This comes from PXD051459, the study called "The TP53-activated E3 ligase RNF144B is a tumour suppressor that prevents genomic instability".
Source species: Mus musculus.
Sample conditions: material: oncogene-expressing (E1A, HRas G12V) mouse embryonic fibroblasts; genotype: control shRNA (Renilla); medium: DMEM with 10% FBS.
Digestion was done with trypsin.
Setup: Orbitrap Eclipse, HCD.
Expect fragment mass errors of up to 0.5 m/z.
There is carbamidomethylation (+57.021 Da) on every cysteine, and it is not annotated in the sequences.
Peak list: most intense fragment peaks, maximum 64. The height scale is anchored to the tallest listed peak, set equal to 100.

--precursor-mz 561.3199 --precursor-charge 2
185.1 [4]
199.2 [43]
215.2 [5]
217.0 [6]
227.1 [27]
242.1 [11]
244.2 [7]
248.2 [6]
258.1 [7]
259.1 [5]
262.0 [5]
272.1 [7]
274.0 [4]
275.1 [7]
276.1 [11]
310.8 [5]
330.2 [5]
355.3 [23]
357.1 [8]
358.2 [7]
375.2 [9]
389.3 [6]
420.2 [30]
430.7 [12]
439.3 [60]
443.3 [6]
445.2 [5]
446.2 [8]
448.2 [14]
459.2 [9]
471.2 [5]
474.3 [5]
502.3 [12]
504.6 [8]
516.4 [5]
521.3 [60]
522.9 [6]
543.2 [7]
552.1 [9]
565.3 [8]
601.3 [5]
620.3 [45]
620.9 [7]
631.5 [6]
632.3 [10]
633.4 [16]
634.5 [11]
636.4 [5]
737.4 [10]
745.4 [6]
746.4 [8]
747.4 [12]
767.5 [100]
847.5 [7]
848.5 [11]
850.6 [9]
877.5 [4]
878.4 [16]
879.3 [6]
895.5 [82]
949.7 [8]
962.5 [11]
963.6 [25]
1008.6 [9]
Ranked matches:
1. LLQFVTGTSR, 90%
PTMs: none | Monoisotopic mass: 1120.6241 Da | Residues whose order the peaks leave open: G7-T8, S9-R10
Marked peaks: a2 at 199.2 | b2 at 227.1 | y2-H2O at 244.2 | y2 at 262.0 | y6 2+ at 310.8 | b3 at 355.3 | y7-H2O 2+ at 375.2 | y4 at 420.2 | y8-H2O 2+ at 439.3 | y8 2+ at 448.2 | a4 at 474.3 | b4 at 502.3 | y5 at 521.3 | b5 at 601.3 | y6 at 620.3 | y7 at 767.5 | y8-H2O at 877.5 | y8-NH3 at 878.4 | y8-NH3 13C at 879.3 | y8 at 895.5 | y9 at 1008.6